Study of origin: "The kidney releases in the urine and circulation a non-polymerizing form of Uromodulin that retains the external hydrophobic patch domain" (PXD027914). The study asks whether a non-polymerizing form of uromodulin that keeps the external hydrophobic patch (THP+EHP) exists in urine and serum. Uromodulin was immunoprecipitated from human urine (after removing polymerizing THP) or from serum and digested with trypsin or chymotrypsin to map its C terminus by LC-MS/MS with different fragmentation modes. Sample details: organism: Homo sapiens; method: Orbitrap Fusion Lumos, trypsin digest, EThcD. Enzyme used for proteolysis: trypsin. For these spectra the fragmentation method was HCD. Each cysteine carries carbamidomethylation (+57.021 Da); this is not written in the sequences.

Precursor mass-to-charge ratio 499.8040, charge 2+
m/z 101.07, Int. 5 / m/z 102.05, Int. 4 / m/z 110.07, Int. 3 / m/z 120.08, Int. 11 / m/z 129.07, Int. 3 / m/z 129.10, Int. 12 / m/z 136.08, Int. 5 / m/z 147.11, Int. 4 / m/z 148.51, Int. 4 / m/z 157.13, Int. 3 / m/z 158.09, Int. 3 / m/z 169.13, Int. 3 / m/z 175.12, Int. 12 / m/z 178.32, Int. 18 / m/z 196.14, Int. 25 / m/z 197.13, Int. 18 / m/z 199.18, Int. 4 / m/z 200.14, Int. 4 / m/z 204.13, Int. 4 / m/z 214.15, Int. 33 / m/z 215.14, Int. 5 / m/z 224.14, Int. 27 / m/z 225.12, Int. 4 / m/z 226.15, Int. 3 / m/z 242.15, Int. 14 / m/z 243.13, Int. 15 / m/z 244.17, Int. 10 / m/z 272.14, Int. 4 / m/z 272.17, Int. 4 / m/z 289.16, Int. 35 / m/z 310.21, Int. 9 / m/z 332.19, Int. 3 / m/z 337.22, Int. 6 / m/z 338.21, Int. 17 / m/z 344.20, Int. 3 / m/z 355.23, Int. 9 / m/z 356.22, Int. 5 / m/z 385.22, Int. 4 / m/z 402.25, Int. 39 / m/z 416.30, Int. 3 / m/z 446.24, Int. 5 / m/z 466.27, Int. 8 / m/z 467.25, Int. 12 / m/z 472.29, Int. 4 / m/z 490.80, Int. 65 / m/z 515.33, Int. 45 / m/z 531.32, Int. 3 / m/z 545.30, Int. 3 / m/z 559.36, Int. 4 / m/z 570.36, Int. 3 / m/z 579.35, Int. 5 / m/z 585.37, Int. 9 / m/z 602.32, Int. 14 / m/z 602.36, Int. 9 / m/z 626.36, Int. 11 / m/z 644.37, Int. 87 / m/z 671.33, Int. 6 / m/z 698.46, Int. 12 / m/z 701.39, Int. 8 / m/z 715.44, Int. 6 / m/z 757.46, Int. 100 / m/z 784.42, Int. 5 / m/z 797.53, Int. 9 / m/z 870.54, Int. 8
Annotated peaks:
a1	101.07
imm. E	102.05
y1-NH3	158.09
y1	175.12
a2	214.15
internal IE-CO	215.14
b2-H2O	224.14
b2-NH3	225.12
b2	242.15
internal IE	243.13
y3-NH3	272.14
y3	289.16
b3-H2O	337.22
b3-NH3	338.21
b3	355.23
internal LIE	356.22
y4-NH3	385.22
y4	402.25
b4-H2O	466.27
b4-NH3	467.25
p-H2O(2+)	490.80
y5	515.33
b5-H2O	579.35
y6-H2O	626.36
y6	644.37
y7	757.46
y8	870.54
Match: QLIELLGGR - 0.99
PTMs: none
Chemical formula: C44H79N13O13
Calculated mass: 997.5920 Da
Bond coverage: 7 of 8
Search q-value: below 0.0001
Precursor neutral mass: 997.593 Da
Order not shown by the fragments: none